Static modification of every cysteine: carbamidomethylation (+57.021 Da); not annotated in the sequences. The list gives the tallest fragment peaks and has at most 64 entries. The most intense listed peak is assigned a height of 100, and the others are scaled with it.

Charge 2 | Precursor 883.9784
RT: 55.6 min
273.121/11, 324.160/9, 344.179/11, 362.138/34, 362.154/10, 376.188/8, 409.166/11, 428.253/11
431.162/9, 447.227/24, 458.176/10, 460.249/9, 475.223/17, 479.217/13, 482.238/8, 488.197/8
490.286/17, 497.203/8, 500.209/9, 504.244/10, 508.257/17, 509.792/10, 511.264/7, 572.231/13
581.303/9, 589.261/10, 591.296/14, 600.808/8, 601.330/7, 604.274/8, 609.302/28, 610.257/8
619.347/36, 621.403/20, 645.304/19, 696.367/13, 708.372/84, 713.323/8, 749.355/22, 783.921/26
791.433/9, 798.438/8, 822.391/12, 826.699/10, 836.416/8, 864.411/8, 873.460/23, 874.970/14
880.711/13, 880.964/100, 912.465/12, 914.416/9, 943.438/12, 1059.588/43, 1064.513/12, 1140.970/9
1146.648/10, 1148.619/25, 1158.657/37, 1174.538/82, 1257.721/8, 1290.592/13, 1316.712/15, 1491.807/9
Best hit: TVGDHVVPLVMPFVEK (highly likely)
Modifications: none | Molecular formula: C82H131N19O22S | Precursor mass error: -0.8 ppm | Explained intensity: 31% | Backbone bonds with an ion: 6 of 15 | Residues the ladder does not order: T1-V2, G3-H5, P8-M11, P12-V14, E15-K16
Annotation:
- y5, 619.347
- y9, 1059.588
- y10, 1158.657
- y11, 1257.721
- y14(2+), 783.921
- b6, 609.302
- b7, 708.372
- b11, 1148.619
- b14, 1491.807
- y5-18, 601.330
- b6-18, 591.296
- a6, 581.303
- prec-18(2+), 874.970
- FVE internal, 376.188

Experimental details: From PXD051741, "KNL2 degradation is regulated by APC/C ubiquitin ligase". The sample was obtained from Arabidopsis thaliana. Sample conditions: extract: IgG bead affinity purification, in-gel tryptic digest. Proteins were subjected to digestion with trypsin. The spectra were recorded on maXis.